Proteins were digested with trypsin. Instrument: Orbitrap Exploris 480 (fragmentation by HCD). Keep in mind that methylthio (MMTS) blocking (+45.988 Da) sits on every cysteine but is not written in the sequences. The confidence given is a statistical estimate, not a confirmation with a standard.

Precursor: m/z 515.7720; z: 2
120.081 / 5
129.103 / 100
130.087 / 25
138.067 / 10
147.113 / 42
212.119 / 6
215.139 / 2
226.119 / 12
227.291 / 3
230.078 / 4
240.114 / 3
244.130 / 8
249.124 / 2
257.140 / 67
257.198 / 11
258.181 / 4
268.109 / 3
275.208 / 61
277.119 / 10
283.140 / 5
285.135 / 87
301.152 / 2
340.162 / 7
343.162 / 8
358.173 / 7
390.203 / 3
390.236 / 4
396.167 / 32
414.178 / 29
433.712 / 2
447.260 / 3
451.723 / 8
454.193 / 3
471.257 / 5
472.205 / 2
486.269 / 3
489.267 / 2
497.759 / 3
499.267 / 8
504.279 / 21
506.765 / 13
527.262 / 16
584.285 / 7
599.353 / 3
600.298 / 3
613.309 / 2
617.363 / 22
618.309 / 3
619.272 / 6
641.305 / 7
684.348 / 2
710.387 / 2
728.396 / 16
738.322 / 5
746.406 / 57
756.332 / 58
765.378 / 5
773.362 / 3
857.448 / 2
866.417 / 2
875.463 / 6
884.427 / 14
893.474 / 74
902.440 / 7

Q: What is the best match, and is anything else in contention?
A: HFEIGGDKK, secure, 99%

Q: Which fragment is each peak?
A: 120.08 Imm-F, 129.10 y1-H2O, 130.09 y1-NH3, 147.11 y1, 230.08 int GGD, 244.13 y5-NH3^2+, 249.12 int FE-CO, 257.14 a2, 257.20 y2-H2O, 258.18 y2-NH3, 275.21 y2, 277.12 int FE, 285.14 b2, 301.15 int GDK, 343.16 int IGGD, 358.17 int GGDK, 390.20 int FEI, 390.24 y3, 396.17 b3-H2O, 414.18 b3, 433.71 b8-H2O^2+, 447.26 y4, 486.27 y5-H2O, 499.27 a4, 504.28 y5, 506.77 p-H2O^2+, 527.26 b4, 584.29 b5, 599.35 y6-H2O, 613.31 a6, 617.36 y6, 641.31 b6, 728.40 y7-H2O, 738.32 b7-H2O, 746.41 y7, 756.33 b7, 866.42 b8-H2O, 875.46 y8-H2O, 884.43 b8, 893.47 y8